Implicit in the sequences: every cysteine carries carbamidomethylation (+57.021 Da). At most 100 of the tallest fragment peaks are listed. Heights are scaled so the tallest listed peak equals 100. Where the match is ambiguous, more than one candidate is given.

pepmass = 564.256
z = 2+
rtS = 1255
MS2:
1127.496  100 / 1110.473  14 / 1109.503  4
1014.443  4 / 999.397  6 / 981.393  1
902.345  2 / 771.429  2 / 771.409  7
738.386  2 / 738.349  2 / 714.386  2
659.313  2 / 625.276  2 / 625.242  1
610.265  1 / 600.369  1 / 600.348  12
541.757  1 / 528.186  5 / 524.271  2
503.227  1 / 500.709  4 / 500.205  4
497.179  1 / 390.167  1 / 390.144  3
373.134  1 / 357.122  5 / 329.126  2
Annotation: 390.144 [y2]; 500.205 [y7(2+)]; 500.709 [y7(2+)+i]; 503.227 [y3]; 625.276 [b5]; 659.313 [y5]; 738.349 [b6]; 902.345 [y6]; 981.393 [b7]; 999.397 [y7]; 1127.496 [precursor]
Sequence: KPY(ph)GVLY(ph)K (0.90)
Elemental formula: C48H76N10O17P2
Theoretical neutral mass: 1126.4865 Da
Backbone bonds with an ion: 6 of 7
Protein: Ribosome production factor 2 homolog (RPF2, Q9H7B2)
Taxon: Homo sapiens
Order not fixed by the main ion series: G4-V5

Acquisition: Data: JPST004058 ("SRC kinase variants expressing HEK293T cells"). Material from Homo sapiens was analysed. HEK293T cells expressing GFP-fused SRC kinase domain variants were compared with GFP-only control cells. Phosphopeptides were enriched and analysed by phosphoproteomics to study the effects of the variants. The sample: strain: HEK293T; material: cell lysate; extract: TiO2 phosphopeptide enrichment. Proteolysis: trypsin.